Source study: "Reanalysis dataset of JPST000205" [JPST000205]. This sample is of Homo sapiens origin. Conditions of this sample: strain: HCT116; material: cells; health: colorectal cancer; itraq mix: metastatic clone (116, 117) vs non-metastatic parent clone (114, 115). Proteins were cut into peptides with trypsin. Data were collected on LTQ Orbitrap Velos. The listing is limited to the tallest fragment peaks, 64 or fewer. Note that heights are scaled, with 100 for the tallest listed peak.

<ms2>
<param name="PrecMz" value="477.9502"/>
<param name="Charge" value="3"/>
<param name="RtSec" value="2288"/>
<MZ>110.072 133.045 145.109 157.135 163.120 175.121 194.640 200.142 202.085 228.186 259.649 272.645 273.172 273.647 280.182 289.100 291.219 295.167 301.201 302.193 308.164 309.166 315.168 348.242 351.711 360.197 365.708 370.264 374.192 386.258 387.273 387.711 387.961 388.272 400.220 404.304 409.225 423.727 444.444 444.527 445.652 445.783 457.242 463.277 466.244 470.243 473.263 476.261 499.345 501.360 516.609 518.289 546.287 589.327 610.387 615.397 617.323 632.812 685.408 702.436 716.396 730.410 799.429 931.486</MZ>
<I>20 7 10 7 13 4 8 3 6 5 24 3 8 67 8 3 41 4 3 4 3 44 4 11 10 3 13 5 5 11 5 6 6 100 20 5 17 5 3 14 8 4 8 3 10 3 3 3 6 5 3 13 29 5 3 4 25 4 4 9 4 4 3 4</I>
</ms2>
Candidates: {"[iTRAQ4plex]-TYHALSNLPK[iTRAQ4plex]": 0.90}
PTMs: an iTRAQ 4-plex tag on the N-terminus and an iTRAQ 4-plex tag on K10
Chemical formula: C60[13C]6H106N16[15N]2O17
Protein's organism: Homo sapiens
Interpreted peaks: 110.072 -> immonium H, 194.640 -> y2^2, 202.085 -> internal SN, 273.647 -> b3^2, 291.219 -> y1, 309.166 -> b4^2, 315.168 -> internal LSN, 365.708 -> b5^2, 370.264 -> y2-18, 388.272 -> y2, 400.220 -> b6-18^2, 409.225 -> b2, 457.242 -> b7-18^2, 466.244 -> b7^2, 501.360 -> y3, 518.289 -> a3, 546.287 -> b3, 589.327 -> a4, 615.397 -> y4, 617.323 -> b4, 685.408 -> y5-17, 702.436 -> y5, 730.410 -> b5, 799.429 -> b6-18, 931.486 -> b7